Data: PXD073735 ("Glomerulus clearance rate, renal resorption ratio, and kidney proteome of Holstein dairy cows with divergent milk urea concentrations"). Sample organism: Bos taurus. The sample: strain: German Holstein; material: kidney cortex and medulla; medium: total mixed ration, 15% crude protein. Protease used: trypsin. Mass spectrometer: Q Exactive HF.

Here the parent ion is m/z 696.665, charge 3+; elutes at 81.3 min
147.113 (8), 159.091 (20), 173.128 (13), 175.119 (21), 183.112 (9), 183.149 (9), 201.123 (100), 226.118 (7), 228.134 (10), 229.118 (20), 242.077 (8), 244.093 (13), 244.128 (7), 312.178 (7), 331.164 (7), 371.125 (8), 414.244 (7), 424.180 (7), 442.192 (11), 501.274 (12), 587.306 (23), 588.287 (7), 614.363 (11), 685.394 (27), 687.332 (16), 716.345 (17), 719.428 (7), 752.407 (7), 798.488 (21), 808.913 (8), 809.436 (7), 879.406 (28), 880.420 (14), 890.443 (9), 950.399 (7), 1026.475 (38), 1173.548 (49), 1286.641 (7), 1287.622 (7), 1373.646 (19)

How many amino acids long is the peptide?
The peptide has 17 residues.

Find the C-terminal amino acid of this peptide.
R = arginine.

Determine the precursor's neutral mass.
Computed: 2086.973 Da. Method: (m/z − 1.00728) × 3.

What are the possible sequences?
DLQDSGVSIFFYEFQHR, 0.99

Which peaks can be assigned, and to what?
175.12 y1, 201.12 a2, 226.12 internal SGV-H2O, 229.12 b2, 244.09 internal QD, 244.13 internal SGV, 312.18 y2, 587.31 y4, 687.33 y10++, 716.35 y5, 879.41 y6, 1026.48 y7, 1173.55 y8, 1286.64 y9, 1373.65 y10

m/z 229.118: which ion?
Ion b2 is the peak at m/z 229.118: the first 2 residues (DL), charge 1+.

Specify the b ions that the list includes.
b2.

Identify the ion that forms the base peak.
The signal at m/z 201.123 corresponds to a2, namely the first 2 residues (DL), charge 1+, minus CO.